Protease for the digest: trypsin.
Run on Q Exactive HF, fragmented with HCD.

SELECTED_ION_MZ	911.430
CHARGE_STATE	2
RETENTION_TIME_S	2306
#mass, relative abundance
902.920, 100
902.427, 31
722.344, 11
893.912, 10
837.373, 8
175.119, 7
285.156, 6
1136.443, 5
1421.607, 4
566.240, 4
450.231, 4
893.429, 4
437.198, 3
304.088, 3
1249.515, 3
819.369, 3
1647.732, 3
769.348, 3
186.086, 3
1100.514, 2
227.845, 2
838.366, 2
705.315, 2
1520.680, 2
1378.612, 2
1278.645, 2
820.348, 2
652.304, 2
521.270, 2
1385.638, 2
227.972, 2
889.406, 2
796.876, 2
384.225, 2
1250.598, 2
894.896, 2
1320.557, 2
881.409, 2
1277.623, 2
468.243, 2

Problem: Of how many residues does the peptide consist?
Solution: 16 residues.

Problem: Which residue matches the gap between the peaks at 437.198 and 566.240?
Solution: They sit 129.042 apart, and that matches glutamate (E) (residue mass 129.043).

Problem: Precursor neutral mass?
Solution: Taking the proton mass 1.00728 off the m/z and then multiplying by 2 gives 1820.845 Da.

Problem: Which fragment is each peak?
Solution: 175.119 [y1 +R]; 437.198 [y3 +MM]; 566.240 [y4 +E]; 722.344 [y5 +R]; 837.373 [y6 +D]; 769.348 [y13++]; 186.086 [b2 +QG]; 285.156 [b3 +V]; 384.225 [b4 +V]; 1100.514 [b11]; 1385.638 [b13 +RE]; 1647.732 [b15 +MM]; 705.315 [y5-NH3]; 819.369 [y6-H2O]; 820.348 [y6-NH3]; 1136.443 [y9-NH3]; 1249.515 [y10-NH3]; 1320.557 [y11-NH3]; 1421.607 [y12-NH3]; 1520.680 [y13-NH3]; 468.243 [b5-NH3]; 902.427 [precursor-H2O++]; 902.920 [precursor-NH3++]

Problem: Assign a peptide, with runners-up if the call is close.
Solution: QGVVTAINSDDREMMR
Posterior probability: 0.99

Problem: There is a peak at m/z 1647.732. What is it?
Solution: The ion at m/z 1647.732 is b15, corresponding to the first 15 residues (QGVVTAINSDDREMM), charge 1+.